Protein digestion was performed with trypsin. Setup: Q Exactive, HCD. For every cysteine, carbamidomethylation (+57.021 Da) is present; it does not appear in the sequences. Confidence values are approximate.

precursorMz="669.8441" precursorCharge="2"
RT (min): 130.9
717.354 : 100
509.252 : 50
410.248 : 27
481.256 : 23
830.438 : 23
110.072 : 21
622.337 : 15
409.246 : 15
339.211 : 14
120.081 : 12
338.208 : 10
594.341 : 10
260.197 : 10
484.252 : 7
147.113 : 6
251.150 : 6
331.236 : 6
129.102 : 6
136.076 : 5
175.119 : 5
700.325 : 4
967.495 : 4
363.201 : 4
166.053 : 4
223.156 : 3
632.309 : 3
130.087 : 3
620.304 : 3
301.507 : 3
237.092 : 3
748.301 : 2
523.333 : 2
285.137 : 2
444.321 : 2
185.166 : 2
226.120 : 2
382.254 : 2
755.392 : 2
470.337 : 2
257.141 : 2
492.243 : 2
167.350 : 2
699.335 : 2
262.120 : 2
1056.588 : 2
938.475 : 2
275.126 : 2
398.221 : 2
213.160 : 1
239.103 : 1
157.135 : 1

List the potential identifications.
(pyro)-QLFHLPQETSR - very high

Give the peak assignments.
- y1 +R, 175.119
- y3 +TS, 363.201
- y4 +E, 492.243
- y5 +Q, 620.304
- y6 +P, 717.354
- y7 +L, 830.438
- y8 +H, 967.495
- y8^2, 484.252
- b4, 509.252
- b5 +L, 622.337
- y6-NH3, 700.325
- a4, 481.256
- a5, 594.341
- int(HL-CO), 223.156
- int(PQ), 226.120
- int(HL), 251.150
- int(FH-CO), 257.141
- int(FH), 285.137
- int(LFH), 398.221
- imm. H, 110.072
- imm. F, 120.081

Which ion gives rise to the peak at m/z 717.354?
m/z 717.354 is assigned as y6, that is, the last 6 residues (PQETSR), charge 1+.

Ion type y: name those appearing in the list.
y1, y3, y4, y5, y6, y7 and y8.

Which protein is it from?
E3 SUMO-protein ligase RanBP2 (LOC776067, A0A8V0YKW9, Gallus gallus), residues 461 to 471; number of other genes with the same peptide: 2.